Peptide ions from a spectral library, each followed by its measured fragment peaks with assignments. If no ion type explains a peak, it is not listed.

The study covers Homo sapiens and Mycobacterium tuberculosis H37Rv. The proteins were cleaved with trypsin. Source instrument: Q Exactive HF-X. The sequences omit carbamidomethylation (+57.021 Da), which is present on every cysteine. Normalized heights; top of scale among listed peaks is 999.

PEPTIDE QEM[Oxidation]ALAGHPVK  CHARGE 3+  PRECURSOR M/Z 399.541
Peak: 110.0720, Intensity: 999 imm H; Peak: 129.1020, Intensity: 853 y1-H2O; Peak: 130.0870, Intensity: 532 y1-NH3; Peak: 147.1130, Intensity: 622 y1; Peak: 240.6510, Intensity: 265 y4++; Peak: 266.1260, Intensity: 369 internal AGH
Peak: 304.6800, Intensity: 385 y6++; Peak: 343.2340, Intensity: 909 y3; Peak: 388.1170, Intensity: 375 b3-NH3; Peak: 391.2070, Intensity: 178 internal GHPV; Peak: 458.1710, Intensity: 558 b4-H2O; Peak: 537.3140, Intensity: 283 y5
Peak: 608.3530, Intensity: 856 y6
Certainty: firm, 99%

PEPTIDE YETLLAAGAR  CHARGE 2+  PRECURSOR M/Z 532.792
Peak: 102.0550, Intensity: 178 imm E; Peak: 136.0750, Intensity: 999 imm Y; Peak: 175.1190, Intensity: 450 y1; Peak: 265.1180, Intensity: 335 a2; Peak: 293.1130, Intensity: 180 b2; Peak: 374.2150, Intensity: 130 y4
Peak: 394.1610, Intensity: 131 b3; Peak: 445.2500, Intensity: 366 y5; Peak: 558.3350, Intensity: 399 y6; Peak: 671.4190, Intensity: 124 y7; Peak: 772.4690, Intensity: 539 y8
Certainty: firm, 99%

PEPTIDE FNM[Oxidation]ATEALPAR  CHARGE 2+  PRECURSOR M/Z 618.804
Peak: 120.0810, Intensity: 999 imm F; Peak: 175.1190, Intensity: 497 y1; Peak: 262.1180, Intensity: 393 b2; Peak: 326.1830, Intensity: 252 y3-NH3; Peak: 343.2080, Intensity: 790 y3; Peak: 409.1550, Intensity: 215 b3
Peak: 527.3310, Intensity: 580 y5; Peak: 656.3720, Intensity: 650 y6; Peak: 757.4210, Intensity: 860 y7; Peak: 828.4560, Intensity: 921 y8
Certainty: firm, 99%

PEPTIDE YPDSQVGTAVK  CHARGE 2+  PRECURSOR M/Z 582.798
Peak: 101.0710, Intensity: 62 imm Q; Peak: 129.1020, Intensity: 181 y1-H2O; Peak: 130.0860, Intensity: 179 y1-NH3; Peak: 136.0760, Intensity: 999 imm Y; Peak: 147.1130, Intensity: 368 y1; Peak: 185.0920, Intensity: 103 internal PD-CO
Peak: 213.0870, Intensity: 299 internal PD; Peak: 233.1290, Intensity: 222 a2; Peak: 246.1810, Intensity: 114 y2; Peak: 261.1240, Intensity: 131 b2; Peak: 300.1190, Intensity: 86 internal PDS; Peak: 317.2190, Intensity: 91 y3
Peak: 329.1820, Intensity: 54 internal VGTA; Peak: 376.1510, Intensity: 76 b3; Peak: 428.1790, Intensity: 106 internal PDSQ; Peak: 475.2870, Intensity: 292 y5; Peak: 492.2610, Intensity: 150 y10-H2O++; Peak: 501.2670, Intensity: 964 y10++
Peak: 527.2470, Intensity: 73 internal PDSQV; Peak: 574.3560, Intensity: 220 y6; Peak: 685.3860, Intensity: 52 y7-NH3; Peak: 702.4150, Intensity: 61 y7; Peak: 789.4480, Intensity: 447 y8; Peak: 904.4730, Intensity: 695 y9
Peak: 1001.5280, Intensity: 349 y10
Certainty: firm, 99%